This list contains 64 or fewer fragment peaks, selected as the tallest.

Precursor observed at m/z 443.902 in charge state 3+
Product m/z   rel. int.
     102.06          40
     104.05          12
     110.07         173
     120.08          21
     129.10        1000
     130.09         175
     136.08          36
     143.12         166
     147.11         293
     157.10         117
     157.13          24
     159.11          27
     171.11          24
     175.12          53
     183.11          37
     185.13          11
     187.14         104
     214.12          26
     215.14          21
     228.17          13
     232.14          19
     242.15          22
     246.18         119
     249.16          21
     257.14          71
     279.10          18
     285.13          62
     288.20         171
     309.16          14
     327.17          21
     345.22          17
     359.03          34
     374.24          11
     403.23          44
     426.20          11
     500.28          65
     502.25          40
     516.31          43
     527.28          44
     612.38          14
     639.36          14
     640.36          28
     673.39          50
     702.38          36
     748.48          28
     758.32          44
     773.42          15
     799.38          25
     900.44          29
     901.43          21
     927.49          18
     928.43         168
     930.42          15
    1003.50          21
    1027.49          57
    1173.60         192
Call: GVGLGDRWNEVK
Chance of being right: 90%
Modifications: none
Protein's organism: Bacillus subtilis
Measured neutral mass: 1328.684 Da
Residues whose order the peaks leave open: G1-V2, G5-E10
Explained peaks:
102.06,imm E
129.10,a2
130.09,y1-NH3
143.12,int. GL-CO
147.11,y1
157.10,b2
171.11,int. GL
214.12,b3
228.17,y2-H2O
246.18,y2
502.25,y8++
1003.50,y8
1173.60,y10

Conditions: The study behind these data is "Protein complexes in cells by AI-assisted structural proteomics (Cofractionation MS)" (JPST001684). Biological source: Bacillus subtilis subsp. subtilis str. 168. Sample details: strain: 168. Digestion of the proteins employed trypsin. Tandem mass spectra were obtained on Q Exactive.